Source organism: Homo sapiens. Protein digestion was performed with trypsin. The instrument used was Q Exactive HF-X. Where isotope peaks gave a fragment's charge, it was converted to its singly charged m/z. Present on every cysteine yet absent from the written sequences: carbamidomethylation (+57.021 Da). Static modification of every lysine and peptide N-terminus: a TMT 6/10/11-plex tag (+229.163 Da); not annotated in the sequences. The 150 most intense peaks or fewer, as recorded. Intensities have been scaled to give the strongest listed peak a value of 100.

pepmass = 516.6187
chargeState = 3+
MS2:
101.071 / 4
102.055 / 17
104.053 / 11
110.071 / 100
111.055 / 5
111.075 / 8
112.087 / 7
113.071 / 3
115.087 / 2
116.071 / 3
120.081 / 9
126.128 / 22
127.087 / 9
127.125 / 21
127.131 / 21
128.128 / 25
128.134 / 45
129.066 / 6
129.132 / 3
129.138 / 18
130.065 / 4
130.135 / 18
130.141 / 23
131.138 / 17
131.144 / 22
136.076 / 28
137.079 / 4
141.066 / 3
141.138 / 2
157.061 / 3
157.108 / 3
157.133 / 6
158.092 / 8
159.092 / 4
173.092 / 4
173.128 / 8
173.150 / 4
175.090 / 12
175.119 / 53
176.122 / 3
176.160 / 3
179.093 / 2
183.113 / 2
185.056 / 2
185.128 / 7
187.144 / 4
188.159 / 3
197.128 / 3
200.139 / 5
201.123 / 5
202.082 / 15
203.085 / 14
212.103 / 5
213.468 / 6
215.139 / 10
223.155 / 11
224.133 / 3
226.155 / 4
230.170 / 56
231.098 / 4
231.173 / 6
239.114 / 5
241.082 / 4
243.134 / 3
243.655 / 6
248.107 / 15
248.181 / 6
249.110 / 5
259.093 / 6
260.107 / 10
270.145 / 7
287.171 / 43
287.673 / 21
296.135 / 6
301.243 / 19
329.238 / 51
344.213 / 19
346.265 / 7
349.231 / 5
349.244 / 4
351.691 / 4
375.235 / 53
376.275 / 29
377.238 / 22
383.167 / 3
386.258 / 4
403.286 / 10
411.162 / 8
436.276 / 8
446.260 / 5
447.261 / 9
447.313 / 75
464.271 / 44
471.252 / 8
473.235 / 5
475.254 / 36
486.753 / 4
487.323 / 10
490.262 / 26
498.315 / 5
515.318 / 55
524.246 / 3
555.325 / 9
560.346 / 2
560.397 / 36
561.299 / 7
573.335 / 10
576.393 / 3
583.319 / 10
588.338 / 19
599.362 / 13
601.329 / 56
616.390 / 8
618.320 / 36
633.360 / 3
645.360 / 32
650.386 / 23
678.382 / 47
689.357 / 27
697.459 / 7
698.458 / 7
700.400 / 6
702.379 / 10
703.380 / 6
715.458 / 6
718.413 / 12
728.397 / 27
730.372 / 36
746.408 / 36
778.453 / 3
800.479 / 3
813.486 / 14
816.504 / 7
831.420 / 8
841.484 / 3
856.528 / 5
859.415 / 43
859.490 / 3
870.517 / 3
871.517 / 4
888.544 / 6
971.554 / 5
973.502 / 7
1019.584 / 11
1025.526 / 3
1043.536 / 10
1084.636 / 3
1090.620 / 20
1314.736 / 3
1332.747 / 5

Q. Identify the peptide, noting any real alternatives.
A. NMLGTLAGAN[+0.9840]SLR [99%]

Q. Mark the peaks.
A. tag ion = 230.170, y1 = 175.119, y3 = 375.235, reporter ion = 128.134, b2 = 475.254, b5 = 746.408, y6 = 618.320, b4 = 645.360, y7 = 689.357, b5-18 = 728.397, y4 = 490.262, reporter ion = 128.128, reporter ion = 130.141, reporter ion = 126.128, reporter ion = 131.144, reporter ion = 127.125, reporter ion = 127.131, b3 = 588.338, b1 = 344.213, reporter ion = 130.135, reporter ion = 129.138, reporter ion = 131.138, a5 = 718.413, imm(M) = 104.053, a2 = 447.261, y1-17 = 158.092, y5 = 561.299, imm(R-17) = 112.087, tag ion M+1 = 231.173, y4-17 = 473.235, y1 M+1 = 176.122, b6 = 859.490, b6-18 = 841.484, reporter ion = 129.132, y1-18 = 157.108, a3 = 560.346